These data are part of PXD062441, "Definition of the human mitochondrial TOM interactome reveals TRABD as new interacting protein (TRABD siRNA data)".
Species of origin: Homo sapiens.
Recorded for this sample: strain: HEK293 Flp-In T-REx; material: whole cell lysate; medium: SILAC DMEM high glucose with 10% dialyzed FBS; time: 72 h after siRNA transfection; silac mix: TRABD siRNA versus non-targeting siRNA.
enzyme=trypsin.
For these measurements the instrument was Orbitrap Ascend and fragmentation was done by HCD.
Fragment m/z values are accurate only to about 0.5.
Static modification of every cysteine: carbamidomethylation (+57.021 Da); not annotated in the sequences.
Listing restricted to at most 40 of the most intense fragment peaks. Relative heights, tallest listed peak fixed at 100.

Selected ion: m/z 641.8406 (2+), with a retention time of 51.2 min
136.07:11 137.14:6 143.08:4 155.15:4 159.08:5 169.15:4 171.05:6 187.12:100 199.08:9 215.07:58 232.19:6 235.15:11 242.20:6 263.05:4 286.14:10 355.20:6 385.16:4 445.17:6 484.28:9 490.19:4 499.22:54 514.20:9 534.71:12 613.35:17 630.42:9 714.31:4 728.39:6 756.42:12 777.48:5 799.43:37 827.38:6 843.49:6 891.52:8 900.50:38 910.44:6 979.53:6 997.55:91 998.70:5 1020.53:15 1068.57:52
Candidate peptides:
#1 TLAPTWEELSK(+8) - confident, 99%
Mods: a heavy SILAC label on K11; Calculated mass: 1281.6696 Da; Intensity explained: 76%; Bonds covered: 7 of 10; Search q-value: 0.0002; Source protein: Thioredoxin domain-containing protein 5 (TXNDC5, Q8NBS9); Measured neutral mass: 1281.667 Da; Order taken from the database: T1-L2, E7-L9
Ions assigned: a2 (187.12) | y8 (997.55) | b2 (215.07) | y8++ (499.22) | y9 (1068.57) | y7 (900.50) | y6 (799.43) | y5 (613.35) | y9++ (534.71) | b3 (286.14) | y4 or b5 (484.28) | y8-H2O (979.53) | b8-H2O (910.44) | y2 (242.20) | imm W (159.08) | y8 isotope (998.70) | y1 (155.15)